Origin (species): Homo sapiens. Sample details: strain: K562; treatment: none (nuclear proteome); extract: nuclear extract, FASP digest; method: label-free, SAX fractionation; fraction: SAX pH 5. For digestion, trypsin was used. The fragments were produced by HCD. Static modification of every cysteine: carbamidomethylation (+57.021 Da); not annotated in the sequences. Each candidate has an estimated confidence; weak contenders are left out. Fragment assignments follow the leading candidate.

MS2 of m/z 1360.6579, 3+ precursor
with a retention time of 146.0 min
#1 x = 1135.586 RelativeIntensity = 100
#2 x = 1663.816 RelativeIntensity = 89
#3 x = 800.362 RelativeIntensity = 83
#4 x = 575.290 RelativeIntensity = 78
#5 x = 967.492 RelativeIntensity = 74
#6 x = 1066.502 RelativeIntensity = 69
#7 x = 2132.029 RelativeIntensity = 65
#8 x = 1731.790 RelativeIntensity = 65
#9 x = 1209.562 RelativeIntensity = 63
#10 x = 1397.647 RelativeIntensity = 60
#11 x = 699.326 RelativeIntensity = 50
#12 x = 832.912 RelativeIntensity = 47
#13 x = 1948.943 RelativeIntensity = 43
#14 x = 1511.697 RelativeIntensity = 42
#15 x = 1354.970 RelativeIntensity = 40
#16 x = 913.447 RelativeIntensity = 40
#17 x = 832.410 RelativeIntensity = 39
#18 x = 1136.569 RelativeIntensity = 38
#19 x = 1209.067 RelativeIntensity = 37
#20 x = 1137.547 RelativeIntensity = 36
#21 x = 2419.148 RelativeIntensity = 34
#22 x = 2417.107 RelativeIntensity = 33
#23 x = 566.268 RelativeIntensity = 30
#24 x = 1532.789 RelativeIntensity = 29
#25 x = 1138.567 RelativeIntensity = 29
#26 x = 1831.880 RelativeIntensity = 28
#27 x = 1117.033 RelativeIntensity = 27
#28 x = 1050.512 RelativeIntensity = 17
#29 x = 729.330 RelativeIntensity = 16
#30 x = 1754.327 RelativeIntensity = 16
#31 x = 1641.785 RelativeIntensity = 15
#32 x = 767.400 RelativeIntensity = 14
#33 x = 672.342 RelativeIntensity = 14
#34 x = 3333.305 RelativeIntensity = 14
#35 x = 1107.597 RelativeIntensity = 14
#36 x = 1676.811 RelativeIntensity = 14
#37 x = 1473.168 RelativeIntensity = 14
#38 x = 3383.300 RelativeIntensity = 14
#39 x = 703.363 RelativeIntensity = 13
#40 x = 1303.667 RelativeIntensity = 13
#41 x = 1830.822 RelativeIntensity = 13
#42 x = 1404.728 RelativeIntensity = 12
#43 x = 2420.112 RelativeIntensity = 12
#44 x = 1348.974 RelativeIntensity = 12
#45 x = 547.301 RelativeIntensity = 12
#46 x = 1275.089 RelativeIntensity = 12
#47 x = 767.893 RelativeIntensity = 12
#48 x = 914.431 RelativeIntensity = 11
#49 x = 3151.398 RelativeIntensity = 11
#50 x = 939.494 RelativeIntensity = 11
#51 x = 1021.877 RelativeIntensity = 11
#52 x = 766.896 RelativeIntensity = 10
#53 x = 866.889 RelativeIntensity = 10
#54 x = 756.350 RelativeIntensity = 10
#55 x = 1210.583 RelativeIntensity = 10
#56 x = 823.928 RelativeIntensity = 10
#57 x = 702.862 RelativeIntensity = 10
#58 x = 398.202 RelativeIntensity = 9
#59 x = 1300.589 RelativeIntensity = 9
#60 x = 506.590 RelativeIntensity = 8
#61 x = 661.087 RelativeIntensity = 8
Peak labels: 398.202 internal PATQ, 566.268 y4, 575.290 b5, 672.342 b6, 699.326 y11^2, 702.862 b14^2, 703.363 b14^2 13C, 729.330 y5, 756.350 y12^2, 766.896 b15^2, 767.400 b15^2 13C, 800.362 y6, 832.410 b16^2, 832.912 b16^2 13C, 913.447 y7, 939.494 a9, 967.492 b9, 1050.512 y8, 1066.502 y18^2, 1117.033 y19^2, 1135.586 b11, 1137.547 y9, 1209.067 y21^2, 1209.562 y21^2 13C, 1300.589 y10, 1303.667 b13, 1354.970 precursor-NH3^3, 1397.647 y11, 1404.728 b14, 1473.168 y26^2, 1511.697 y12, 1532.789 b15, 1663.816 b16, 1731.790 y14, 1830.822 y15, 1948.943 b19, 2132.029 y18, 2417.107 y21
ID: RPSYAPPPTPAPATQMPSTPGFVGYNPYSHLAYNNYR
Confidence: firm, 99%
Modifications: none
Monoisotopic mass: 4078.9425 Da
Precursor mass error: +2.3 ppm
Explained intensity: 80%
Bonds covered: 21 of 36
Species: Homo sapiens
Observed mass: 4078.952 Da
Order not shown by the fragments: R1-A5, P7-T9, P10-A11, P12-A13, P17-S18, P20-F22, G24-Y25, N34-R37